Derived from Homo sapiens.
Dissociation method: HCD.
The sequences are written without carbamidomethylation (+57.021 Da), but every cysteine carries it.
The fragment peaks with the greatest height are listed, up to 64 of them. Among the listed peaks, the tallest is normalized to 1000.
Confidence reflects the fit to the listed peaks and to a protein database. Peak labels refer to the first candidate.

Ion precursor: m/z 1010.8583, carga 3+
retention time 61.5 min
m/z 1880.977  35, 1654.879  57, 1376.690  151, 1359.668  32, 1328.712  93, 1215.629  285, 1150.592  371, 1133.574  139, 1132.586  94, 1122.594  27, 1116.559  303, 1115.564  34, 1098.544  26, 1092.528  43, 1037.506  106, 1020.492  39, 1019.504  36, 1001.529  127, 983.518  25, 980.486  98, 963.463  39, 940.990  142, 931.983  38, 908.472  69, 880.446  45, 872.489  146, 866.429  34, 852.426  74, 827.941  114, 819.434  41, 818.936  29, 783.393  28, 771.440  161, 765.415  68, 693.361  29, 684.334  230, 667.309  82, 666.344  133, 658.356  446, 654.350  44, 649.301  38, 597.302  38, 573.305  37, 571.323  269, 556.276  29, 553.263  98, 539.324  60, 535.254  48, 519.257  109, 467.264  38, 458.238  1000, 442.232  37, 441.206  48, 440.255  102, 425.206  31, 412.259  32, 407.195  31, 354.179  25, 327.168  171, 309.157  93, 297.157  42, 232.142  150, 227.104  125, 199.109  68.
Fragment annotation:
232.142: y2
458.238: y4
571.323: y5
658.356: y6
771.440: y7
872.489: y8
1001.529: y9
1116.559: y10
1215.629: y11
1328.712: y12
1654.879: y15
827.941: y15²⁺
1880.977: y17
940.990: y17²⁺
442.232: b5
556.276: b6
684.334: b7
852.426: b9
980.486: b10
1037.506: b11
1150.592: b12
1376.690: b14
983.518: y9-H2O
1098.544: y10-H2O
818.936: y15-H2O²⁺
819.434: y15-NH3²⁺
931.983: y17-H2O²⁺
667.309: b7-NH3
963.463: b10-NH3
1019.504: b11-H2O
1132.586: b12-H2O
1133.574: b12-NH3
1359.668: b14-NH3
1122.594: a12
199.109: int. PT
227.104: int. PE
297.157: int. QPA
309.157: int. PTQ-H2O
327.168: int. PTQ
354.179: int. PAQG
425.206: int. PEPT
440.255: int. PTQI
467.264: int. PAQGL
539.324: int. PTQIV
553.263: int. PEPTQ
597.302: int. PLGSNQ
654.350: int. PTQIVD
Possible peptides:
1. SPLGSNQPAQGLPEPTQIVDETLSLPEGR (99%)
Elemental formula: C130H212N36O47 | Calculated mass: 3029.5306 Da | Intensity explained: 87% | Bonds covered: 18 of 28 | Source protein: Glycogenin-2 (GYG2, O15488) | Residues: 345-373 | Species: Homo sapiens | Observed mass: 3029.553 Da | Order not shown by the fragments: S1-S5, P8-A9, P13-E14, P15-Q17, P26-E27, G28-R29